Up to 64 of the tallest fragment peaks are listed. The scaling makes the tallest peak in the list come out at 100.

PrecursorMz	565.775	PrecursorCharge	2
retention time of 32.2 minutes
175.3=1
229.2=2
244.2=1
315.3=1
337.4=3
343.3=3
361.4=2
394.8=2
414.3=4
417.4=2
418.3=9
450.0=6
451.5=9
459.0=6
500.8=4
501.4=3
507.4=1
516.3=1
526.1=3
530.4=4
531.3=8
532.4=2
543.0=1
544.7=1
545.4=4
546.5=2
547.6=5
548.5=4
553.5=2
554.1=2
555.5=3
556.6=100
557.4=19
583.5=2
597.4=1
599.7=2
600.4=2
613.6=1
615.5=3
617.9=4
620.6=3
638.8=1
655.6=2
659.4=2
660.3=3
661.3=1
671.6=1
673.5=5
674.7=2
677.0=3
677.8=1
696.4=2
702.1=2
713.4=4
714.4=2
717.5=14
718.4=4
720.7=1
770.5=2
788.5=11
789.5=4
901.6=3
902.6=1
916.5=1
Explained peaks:
mz,ion
414.3,b4+
418.3,y4+
459.0,y9++
531.3,y5+
532.4,y5+ 13C
556.6,precursor-H2O++
600.4,b6+
660.3,y6+
661.3,y6+ 13C
713.4,b7+
714.4,b7+ 13C
717.5,y7+
718.4,y7+ 13C
788.5,y8+
789.5,y8+ 13C
Likeliest peptide: VDQAGELGADR
Certainty: firm
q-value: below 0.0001

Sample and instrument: Origin (species): Magallana gigas. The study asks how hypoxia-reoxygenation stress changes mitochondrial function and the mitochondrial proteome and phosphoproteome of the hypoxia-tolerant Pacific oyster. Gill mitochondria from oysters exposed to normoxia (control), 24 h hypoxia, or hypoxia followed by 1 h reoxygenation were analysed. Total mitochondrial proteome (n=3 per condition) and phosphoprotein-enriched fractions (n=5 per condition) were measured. The sample: material: gill mitochondria; extract: phosphoprotein-enriched mitochondrial proteins. The peptides result from digestion with trypsin. Precursors were fragmented using CID. Low-resolution MS/MS; allow 0.5 m/z on fragment masses.